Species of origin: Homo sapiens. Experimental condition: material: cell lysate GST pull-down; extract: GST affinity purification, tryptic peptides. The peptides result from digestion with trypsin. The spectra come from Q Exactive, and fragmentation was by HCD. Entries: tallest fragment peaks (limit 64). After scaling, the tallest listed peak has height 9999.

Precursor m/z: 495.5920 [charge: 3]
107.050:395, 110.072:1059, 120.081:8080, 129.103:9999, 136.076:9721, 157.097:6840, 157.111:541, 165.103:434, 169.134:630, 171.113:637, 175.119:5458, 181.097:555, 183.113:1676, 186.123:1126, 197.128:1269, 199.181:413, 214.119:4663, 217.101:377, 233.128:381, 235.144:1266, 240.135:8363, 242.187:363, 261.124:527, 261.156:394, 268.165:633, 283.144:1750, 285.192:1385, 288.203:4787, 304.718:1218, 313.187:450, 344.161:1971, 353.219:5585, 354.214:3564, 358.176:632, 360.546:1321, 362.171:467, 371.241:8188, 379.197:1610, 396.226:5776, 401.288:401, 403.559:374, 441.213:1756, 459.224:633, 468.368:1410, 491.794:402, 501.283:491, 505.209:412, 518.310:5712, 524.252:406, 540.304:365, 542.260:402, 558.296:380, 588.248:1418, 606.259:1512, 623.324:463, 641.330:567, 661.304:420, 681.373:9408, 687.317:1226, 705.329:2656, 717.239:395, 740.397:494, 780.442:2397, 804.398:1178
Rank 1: M(ox)PPYTVVYFPVR, confident
Monoisotopic mass: 1483.7534 Da
Share of listed intensity explained: 53%
Protein: Glutathione S-transferase P (GSTP1, P09211)
Position in protein: 1-12
Measured neutral mass: 1483.754 Da
Order taken from the database: M1-Y4, P10-V11
What each peak is: immonium F (120.081), immonium Y (136.076), int. PV-28 (169.134), y1 (175.119), b2-64 (181.097), y3^2 (186.123), int. PV (197.128), a2 (217.101), int. PY-28 (233.128), int. PY (261.124), int. PYT-18 (344.161), y3-17 (354.214), int. PPY (358.176), int. PYT (362.171), y3 (371.241), b4-64 (441.213), int. PPYT (459.224), y4-17 (501.283), b4 (505.209), y4 (518.310), b5-64 (542.260), int. PPYTV (558.296), b5-18 (588.248), b5 (606.259), b6-64 (641.330), y5 (681.373), b6-18 (687.317), b6 (705.329), b7-64 (740.397), y6 (780.442), b7 (804.398)